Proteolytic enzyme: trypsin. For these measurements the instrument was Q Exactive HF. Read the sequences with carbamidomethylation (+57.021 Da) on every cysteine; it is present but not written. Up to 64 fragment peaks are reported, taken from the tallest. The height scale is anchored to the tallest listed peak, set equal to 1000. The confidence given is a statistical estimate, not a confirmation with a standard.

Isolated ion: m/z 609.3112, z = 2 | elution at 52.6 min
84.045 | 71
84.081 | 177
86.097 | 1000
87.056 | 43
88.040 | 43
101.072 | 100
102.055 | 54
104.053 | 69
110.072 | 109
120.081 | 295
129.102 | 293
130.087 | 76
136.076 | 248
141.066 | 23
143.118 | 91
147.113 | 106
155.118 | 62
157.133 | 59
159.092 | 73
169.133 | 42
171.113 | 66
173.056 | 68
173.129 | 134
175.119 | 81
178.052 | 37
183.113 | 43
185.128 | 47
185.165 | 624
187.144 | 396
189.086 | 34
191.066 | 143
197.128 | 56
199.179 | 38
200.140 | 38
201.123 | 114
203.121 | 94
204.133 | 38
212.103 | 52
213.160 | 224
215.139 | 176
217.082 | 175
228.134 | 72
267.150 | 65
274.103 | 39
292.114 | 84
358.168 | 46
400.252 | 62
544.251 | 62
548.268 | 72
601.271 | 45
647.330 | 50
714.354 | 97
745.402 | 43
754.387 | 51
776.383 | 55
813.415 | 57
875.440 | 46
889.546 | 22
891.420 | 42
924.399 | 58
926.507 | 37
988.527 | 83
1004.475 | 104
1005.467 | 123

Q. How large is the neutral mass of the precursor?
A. 1216.608 Da, which is the difference m/z − 1.00728 multiplied by 2.

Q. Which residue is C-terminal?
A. Residue: glycine (G).

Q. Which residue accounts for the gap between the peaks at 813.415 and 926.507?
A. Measured gap 113.092 versus residue mass 113.084: a match to leucine or isoleucine (L/I).

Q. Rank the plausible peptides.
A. VLNDKWGITDG
Certainty: 0.99

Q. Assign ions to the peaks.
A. 84.081 -> immonium K-17, 86.097 -> immonium L/I, 87.056 -> immonium N, 88.040 -> immonium D, 159.092 -> immonium W, 173.056 -> y2-18, 185.165 -> a2, 191.066 -> y2, 213.160 -> b2, 274.103 -> y3-18, 292.114 -> y3, 544.251 -> int(NDKW), 776.383 -> y7, 813.415 -> b7, 891.420 -> y8, 926.507 -> b8, 1005.467 -> y9

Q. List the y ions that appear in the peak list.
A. y2, y3, y7, y8 and y9.